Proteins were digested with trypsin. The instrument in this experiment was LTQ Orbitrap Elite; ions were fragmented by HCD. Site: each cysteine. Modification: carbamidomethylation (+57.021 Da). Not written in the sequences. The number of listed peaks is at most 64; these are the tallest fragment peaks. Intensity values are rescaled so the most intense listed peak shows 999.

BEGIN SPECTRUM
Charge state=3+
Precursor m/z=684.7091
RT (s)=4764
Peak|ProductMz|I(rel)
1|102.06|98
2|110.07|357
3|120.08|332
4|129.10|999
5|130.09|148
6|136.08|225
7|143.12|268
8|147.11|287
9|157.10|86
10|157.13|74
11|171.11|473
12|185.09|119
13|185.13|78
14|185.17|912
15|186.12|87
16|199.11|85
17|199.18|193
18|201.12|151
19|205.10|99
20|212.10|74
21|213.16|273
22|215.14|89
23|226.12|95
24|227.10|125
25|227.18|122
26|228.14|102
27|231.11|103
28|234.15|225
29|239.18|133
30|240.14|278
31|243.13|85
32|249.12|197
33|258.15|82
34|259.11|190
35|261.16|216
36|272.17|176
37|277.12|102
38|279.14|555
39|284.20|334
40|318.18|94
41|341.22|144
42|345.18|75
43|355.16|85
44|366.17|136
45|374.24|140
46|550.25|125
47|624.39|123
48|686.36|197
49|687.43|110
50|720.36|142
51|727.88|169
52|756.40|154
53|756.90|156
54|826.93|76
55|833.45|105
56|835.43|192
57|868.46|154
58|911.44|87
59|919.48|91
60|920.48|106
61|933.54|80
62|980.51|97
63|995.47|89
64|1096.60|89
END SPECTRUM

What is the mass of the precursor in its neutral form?
2051.105 Da. Working: subtract the proton mass 1.00728 from the m/z, then multiply by 3.

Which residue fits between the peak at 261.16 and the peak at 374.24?
Peak-to-peak difference 113.08; matches leucine or isoleucine (L/I), residue mass 113.08.

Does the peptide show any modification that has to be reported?
No modifications to list.

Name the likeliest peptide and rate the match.
VAIVGTGPGGFYTAHHLLNK 0.99

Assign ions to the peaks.
imm. H 110.07; imm. F 120.08; y1-H2O 129.10; y1-NH3 130.09; imm. Y 136.08; a2 143.12; y1 147.11; b2 171.11; internal GPG 212.10; internal VGT-H2O 240.14; internal VGT 258.15; y2 261.16; b3 284.20; internal LLN 341.22; y3 374.24; y5 624.39; y13²⁺ 727.88; y14²⁺ 756.40; y14²⁺+i 756.90; y16²⁺ 835.43; y8 933.54; y9 1096.60